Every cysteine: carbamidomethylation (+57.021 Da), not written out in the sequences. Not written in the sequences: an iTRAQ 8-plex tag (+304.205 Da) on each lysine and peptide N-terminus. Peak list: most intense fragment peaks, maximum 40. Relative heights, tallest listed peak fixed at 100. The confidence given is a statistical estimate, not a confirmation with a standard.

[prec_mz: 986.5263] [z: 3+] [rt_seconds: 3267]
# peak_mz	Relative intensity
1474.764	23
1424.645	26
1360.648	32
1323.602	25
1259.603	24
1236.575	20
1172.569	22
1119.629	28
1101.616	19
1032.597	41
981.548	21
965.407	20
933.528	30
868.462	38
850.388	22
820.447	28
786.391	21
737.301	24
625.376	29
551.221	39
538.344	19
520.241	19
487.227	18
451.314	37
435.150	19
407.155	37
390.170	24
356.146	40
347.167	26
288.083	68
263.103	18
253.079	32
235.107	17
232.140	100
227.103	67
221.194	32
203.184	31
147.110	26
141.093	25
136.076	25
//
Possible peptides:
* WTIDLVSPEEPEYLINESSK [0.99]
Theoretical neutral mass: 2956.5531 Da
Explained intensity: 31%
Bonds covered: 10 of 19
From protein: Peptidase M60 domain-containing protein (C7M84_018882, A0A423SG64)
Residues: 131-150
Stretches of unproven order: W1-D4, P8-E10, P11-L14, N16-E17
Fragment ions:
- imm(Y), 136.076
- internal PEE, 356.146
- y1, 451.314
- y2, 538.344
- y3, 625.376
- b4, 820.447
- y5, 868.462
- b5, 933.528
- y6, 981.548
- b6, 1032.597
- b7-H2O, 1101.616
- b7, 1119.629
- b10, 1474.764

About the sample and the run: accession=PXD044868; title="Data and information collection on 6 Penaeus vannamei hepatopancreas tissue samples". The sample under study is from Penaeus vannamei. Sample conditions: material: hepatopancreas; treatment: white spot syndrome virus infection; time: 12 h post infection. For digestion, trypsin was used. Instrument: Q Exactive HF.